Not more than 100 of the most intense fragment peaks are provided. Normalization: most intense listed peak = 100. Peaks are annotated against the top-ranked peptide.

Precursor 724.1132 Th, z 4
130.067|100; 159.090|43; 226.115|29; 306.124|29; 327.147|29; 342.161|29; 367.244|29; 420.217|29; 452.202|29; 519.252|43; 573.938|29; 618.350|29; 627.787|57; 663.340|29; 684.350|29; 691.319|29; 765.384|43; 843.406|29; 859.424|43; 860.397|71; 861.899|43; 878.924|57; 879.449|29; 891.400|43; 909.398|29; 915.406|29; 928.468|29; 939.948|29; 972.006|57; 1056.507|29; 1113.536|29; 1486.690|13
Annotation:
* 878.924 = y16 2+
* 972.006 = y18 2+
* 159.090 = W immonium
* 519.252 = b5
* 765.384 = b7
* 859.424 = y7
* 861.899 = b16 2+
* 420.217 = y11 3+
* 618.350 = b6
* 691.319 = y5
* 843.406 = y15 2+
* 928.468 = y17 2+
* 1056.507 = y19-NH3 2+
Putative peptide: NHPAVVM(ox)WSVANEPSSALKPAAYYFK
Posterior probability: 90%
Modifications: oxidation on M7 | Elemental formula: C134H197N33O37S | Calculated monoisotopic mass: 2892.4269 Da | Precursor mass error: -1.1 ppm | Matched intensity: 42% | Bonds covered: 11 of 25 | From protein: Beta-glucuronidase (Gusb, P12265) | Order not fixed by the main ion series: N1-V5, N12-S15, A17-K19, P20-A21, A22-K26

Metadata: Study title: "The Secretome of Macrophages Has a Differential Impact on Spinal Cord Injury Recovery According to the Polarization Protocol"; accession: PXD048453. Taxon: Mus musculus. The sample: strain: C57BL/6; material: secretome (conditioned medium) of spleen-derived macrophages; medium: RPMI with 1% penicillin-streptomycin (serum-free, 12 h conditioning). The proteins had been digested by trypsin. Analysis was carried out on TripleTOF 6600.